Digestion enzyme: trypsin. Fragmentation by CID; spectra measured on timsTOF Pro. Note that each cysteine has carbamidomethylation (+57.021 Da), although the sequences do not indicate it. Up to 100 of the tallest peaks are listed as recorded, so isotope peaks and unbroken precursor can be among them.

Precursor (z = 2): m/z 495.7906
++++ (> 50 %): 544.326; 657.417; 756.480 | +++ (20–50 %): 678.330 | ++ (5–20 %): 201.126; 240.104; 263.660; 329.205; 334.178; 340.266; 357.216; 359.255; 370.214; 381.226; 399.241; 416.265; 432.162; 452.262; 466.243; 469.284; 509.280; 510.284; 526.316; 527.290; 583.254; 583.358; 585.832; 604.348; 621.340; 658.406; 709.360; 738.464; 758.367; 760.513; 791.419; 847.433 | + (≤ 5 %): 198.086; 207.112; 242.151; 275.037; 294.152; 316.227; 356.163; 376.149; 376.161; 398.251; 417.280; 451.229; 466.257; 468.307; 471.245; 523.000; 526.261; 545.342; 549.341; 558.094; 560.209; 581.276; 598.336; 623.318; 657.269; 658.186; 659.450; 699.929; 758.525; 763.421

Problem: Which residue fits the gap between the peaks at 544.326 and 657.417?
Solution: The gap is 113.091, which matches leucine or isoleucine (L/I), residue mass 113.084.

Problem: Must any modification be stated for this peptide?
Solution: Nope.

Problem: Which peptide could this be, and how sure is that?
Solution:
  AYVLQQIR (0.99)

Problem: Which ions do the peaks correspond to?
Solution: y3 at 416.265, y4 at 544.326, y5 at 657.417, y5²⁺ at 329.205, y6 at 756.480, b3 at 334.178, y3-H2O at 398.251, y3-NH3 at 399.241, y4-H2O at 526.316, y4-NH3 at 527.290, a2 at 207.112, int(LQ) at 242.151, int(LQQ) at 370.214, int(VLQQ) at 469.284

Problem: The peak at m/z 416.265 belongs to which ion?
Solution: That peak, m/z 416.265, is y3: the last 3 residues (QIR), charge 1+.

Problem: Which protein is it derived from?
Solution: Peroxidase 27 (PER27, Q43735), residues 276 to 283; it is shared, with other genes numbering 1.

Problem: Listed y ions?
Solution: y3, y4, y5 and y6.